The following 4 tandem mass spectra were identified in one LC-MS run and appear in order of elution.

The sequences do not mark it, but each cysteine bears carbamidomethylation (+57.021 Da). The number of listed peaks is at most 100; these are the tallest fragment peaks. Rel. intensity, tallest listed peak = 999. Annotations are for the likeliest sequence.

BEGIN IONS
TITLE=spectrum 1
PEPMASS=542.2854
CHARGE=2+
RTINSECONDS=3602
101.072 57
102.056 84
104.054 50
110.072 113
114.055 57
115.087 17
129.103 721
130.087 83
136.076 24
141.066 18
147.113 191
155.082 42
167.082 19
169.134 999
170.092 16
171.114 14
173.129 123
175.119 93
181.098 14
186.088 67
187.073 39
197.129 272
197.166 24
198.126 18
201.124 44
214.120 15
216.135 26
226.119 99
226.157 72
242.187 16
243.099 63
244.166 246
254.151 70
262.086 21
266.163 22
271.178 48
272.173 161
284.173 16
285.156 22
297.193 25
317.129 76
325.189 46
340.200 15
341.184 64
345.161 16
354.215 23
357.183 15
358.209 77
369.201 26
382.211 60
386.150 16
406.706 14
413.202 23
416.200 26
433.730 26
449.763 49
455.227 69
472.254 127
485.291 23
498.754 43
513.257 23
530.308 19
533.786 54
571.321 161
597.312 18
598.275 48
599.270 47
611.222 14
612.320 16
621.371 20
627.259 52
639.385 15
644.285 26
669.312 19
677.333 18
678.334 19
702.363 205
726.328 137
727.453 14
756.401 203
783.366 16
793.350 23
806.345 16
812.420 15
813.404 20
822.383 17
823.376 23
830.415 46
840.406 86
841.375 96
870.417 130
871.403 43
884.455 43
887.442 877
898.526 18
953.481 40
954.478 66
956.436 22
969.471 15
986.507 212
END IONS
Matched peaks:
- 147.113: y1
- 244.166: y2
- 358.209: y3
- 472.254: y4
- 571.321: y5
- 702.363: y6
- 830.415: y7
- 887.442: y8
- 986.507: y9
- 197.129: b2
- 254.151: b3
- 382.211: b4
- 612.320: b6
- 840.406: b8
- 129.103: y1-H2O
- 130.087: y1-NH3
- 340.200: y3-H2O
- 341.184: y3-NH3
- 455.227: y4-NH3
- 870.417: y8-NH3
- 823.376: b8-NH3
- 169.134: a2
- 226.157: a3
- 354.215: a4
- 186.088: int GQ
- 214.120: int VN
- 285.156: int VGQ
- 317.129: int GQM
- 345.161: int MVN
- 416.200: int VGQM
- 101.072: immonium Q
- 104.054: immonium M
Candidate sequences: {"PVGQMVNNPK": "confident, 99%"}
PTMs: none
Theoretical neutral mass: 1082.5543 Da
Bond coverage: 9 of 9
Order taken from the database: none

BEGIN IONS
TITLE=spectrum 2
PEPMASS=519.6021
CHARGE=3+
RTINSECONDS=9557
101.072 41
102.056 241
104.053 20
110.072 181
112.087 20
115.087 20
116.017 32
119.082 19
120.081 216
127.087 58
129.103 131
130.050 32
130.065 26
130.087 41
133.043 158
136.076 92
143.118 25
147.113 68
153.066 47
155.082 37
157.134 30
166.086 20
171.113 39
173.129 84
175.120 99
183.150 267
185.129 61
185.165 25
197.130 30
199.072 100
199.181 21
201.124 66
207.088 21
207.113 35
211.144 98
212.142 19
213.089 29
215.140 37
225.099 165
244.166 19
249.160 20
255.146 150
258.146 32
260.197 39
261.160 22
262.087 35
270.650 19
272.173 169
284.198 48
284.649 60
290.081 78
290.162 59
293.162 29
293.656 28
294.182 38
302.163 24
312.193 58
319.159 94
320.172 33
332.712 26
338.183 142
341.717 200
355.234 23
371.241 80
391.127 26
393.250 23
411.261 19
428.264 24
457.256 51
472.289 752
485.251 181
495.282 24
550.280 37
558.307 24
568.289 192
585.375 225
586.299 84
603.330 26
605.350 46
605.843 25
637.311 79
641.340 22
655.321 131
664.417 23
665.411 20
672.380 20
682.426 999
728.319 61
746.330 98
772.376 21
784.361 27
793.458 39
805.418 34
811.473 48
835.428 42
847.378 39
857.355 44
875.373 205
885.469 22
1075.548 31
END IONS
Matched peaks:
- 175.120: y1
- 272.173: y2
- 371.241: y3
- 472.289: y4
- 585.375: y5
- 682.426: y6
- 341.717: y6 2+
- 811.473: y7
- 225.099: b2
- 338.183: b3
- 485.251: b4
- 586.299: b5
- 293.656: b5 2+
- 746.330: b6
- 875.373: b7
- 255.146: y2-NH3
- 664.417: y6-H2O
- 332.712: y6-H2O 2+
- 793.458: y7-H2O
- 207.088: b2-H2O
- 320.172: b3-H2O
- 568.289: b5-H2O
- 284.649: b5-H2O 2+
- 728.319: b6-H2O
- 857.355: b7-H2O
- 457.256: a4
- 558.307: a5
- 847.378: a7
- 173.129: int SL-CO
- 183.150: int PI-CO
- 197.130: int VP
- 201.124: int SL
- 211.144: int PI
- 215.140: int IT
- 261.160: int LF
- 262.087: int TC
- 290.081: int CE
- 294.182: int PIT-H2O
- 312.193: int PIT
- 391.127: int TCE
- 411.261: int PITV
- 102.056: immonium E
- 110.072: immonium H
- 112.087: immonium R-NH3
- 120.081: immonium F
- 133.043: immonium C(cam)
Candidate sequences: {"HSLFTCEPITVPR": "confident, 99%"}
PTMs: only the fixed ones
Theoretical neutral mass: 1555.7817 Da
Bond coverage: 11 of 12
Order taken from the database: H1-S2

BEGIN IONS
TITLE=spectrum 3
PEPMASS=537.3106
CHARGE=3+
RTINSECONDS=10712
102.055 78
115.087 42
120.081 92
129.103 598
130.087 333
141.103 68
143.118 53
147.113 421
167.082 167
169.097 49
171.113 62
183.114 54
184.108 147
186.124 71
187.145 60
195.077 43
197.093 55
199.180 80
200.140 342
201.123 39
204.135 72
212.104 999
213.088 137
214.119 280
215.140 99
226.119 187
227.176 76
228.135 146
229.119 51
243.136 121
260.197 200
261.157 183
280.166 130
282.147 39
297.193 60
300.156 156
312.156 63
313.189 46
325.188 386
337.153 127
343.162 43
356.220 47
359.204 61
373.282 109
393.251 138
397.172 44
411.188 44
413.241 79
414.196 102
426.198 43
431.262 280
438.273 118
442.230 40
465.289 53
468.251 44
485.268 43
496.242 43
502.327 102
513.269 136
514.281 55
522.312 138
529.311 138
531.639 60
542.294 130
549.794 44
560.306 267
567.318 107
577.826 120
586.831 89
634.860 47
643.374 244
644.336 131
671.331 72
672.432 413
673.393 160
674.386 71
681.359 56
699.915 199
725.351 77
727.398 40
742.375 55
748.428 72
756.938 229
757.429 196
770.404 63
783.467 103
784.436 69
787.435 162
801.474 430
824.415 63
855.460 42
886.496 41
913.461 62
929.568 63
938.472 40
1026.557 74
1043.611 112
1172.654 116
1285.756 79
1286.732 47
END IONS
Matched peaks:
- 147.113: y1
- 260.197: y2
- 373.282: y3
- 187.145: y3 2+
- 502.327: y4
- 672.432: y6
- 801.474: y7
- 929.568: y8
- 465.289: y8 2+
- 1043.611: y9
- 522.312: y9 2+
- 1172.654: y10
- 586.831: y10 2+
- 643.374: y11 2+
- 699.915: y12 2+
- 756.938: y13 2+
- 212.104: b2
- 325.188: b3
- 438.273: b4
- 567.318: b5
- 681.359: b6
- 129.103: y1-H2O
- 130.087: y1-NH3
- 783.467: y7-H2O
- 577.826: y10-H2O 2+
- 634.860: y11-NH3 2+
- 748.428: y13-NH3 2+
- 195.077: b2-NH3
- 184.108: a2
- 297.193: a3
- 531.639: precursor-NH3 3+
- 143.118: int GL-CO
- 171.113: int GL
- 199.180: int IL-CO
- 200.140: int NI-CO
- 215.140: int LE-CO
- 227.176: int IL
- 228.135: int NI
- 243.136: int LE
- 282.147: int EGL-H2O
- 300.156: int EGL
- 356.220: int ILE
- 413.241: int GLEL
- 102.055: immonium E
Candidate sequences: {"PNILENKEGLELLK": "confident, 99%"}
PTMs: none
Theoretical neutral mass: 1608.9087 Da
Bond coverage: 12 of 13
Order taken from the database: G9-L10

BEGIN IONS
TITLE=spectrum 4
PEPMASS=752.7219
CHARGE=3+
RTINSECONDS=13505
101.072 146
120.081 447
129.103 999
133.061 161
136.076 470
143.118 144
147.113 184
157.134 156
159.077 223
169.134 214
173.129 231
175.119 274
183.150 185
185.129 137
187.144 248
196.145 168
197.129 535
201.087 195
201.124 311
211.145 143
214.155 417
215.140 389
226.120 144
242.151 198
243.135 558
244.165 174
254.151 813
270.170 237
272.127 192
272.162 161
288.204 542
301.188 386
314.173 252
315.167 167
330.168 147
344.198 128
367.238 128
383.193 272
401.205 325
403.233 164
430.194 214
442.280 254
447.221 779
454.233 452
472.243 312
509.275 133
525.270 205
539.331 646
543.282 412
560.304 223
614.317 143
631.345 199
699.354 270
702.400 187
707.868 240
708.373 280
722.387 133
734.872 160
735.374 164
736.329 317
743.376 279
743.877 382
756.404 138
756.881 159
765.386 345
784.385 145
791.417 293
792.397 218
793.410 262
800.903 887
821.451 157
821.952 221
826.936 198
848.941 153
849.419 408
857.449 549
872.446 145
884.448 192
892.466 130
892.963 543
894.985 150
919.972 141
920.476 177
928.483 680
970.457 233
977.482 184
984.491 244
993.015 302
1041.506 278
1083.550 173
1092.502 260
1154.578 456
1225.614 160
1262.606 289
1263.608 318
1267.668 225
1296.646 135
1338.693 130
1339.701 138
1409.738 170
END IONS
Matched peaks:
- 133.061: y1
- 447.221: y4
- 560.304: y5
- 631.345: y6
- 707.868: y13 2+
- 765.386: y14 2+
- 800.903: y15 2+
- 857.449: y16 2+
- 892.963: y17 2+
- 928.483: y18 2+
- 993.015: y19 2+
- 159.077: b2
- 272.162: b3
- 401.205: b4
- 472.243: b5
- 543.282: b6
- 756.881: b15 2+
- 848.941: b17 2+
- 430.194: y4-NH3
- 614.317: y6-NH3
- 699.354: y13-NH3 2+
- 792.397: y15-NH3 2+
- 884.448: y17-NH3 2+
- 919.972: y18-NH3 2+
- 984.491: y19-NH3 2+
- 254.151: b3-H2O
- 383.193: b4-H2O
- 454.233: b5-H2O
- 525.270: b6-H2O
- 244.165: a3
- 272.127: int EAA
- 314.173: int LEA
- 315.167: int KDA
- 330.168: int SLE
- 101.072: immonium Q
- 708.373: y13 2+ 13C
- 920.476: y18-NH3 2+ 13C
Candidate sequences: {"ASLEAAIADAEQRGELAIKDAN": "confident, 99%"}
PTMs: none
Theoretical neutral mass: 2255.1394 Da
Bond coverage: 13 of 21
Order taken from the database: A1-S2, A10-E15, K19-A21

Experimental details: Material from Homo sapiens was analysed. The sample: material: cell line; strain: PEO1. Ion dissociation was performed by HCD.